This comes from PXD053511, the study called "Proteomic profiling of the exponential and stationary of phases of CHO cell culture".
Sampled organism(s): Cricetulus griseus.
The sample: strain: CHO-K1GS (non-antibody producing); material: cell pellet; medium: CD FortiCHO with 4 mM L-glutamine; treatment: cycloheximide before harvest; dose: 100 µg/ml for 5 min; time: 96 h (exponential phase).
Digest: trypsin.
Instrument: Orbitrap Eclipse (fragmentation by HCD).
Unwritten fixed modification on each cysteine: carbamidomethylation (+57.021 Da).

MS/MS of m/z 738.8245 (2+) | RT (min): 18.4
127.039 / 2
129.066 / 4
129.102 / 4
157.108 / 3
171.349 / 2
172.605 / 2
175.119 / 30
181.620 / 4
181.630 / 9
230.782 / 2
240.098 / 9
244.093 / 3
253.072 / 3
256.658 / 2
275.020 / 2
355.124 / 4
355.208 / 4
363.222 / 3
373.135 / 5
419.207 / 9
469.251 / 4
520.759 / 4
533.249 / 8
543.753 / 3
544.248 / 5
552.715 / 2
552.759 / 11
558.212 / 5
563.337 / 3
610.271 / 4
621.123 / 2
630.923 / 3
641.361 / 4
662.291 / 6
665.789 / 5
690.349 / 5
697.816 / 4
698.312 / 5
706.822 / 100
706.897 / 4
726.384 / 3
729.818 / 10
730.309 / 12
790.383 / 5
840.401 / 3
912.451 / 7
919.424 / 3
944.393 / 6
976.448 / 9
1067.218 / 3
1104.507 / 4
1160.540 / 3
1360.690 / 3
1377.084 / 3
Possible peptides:
  (ac)-SQDQGEKENPM(ox)R (99%)
Modifications: acetylation on the N-terminus and oxidation on M11
Molecular formula: C57H93N19O25S
Explained intensity: 77%
Order taken from the database: S1-Q2, P10-M11
Identified fragments:
mz,ion
157.11,y1-H2O
175.12,y1
240.10,b2-H2O
244.09,internal QD
355.12,b3-H2O
355.21,y3-CH4SO
373.14,b3
419.21,y3
469.25,y4-CH4SO
520.76,y9-CH4SO(2+)
533.25,y4
543.75,y9-H2O(2+)
544.25,y9-NH3(2+)
552.76,y9(2+)
558.21,b5
610.27,y10(2+)
662.29,y5
665.79,y11-NH3(2+)
706.82,parent-CH4SO(2+)
726.38,y6-CH4SO
729.82,parent-H2O(2+)
730.31,parent-NH3(2+)
790.38,y6
912.45,y8-CH4SO
919.42,y7
944.39,b8
976.45,y8
1104.51,y9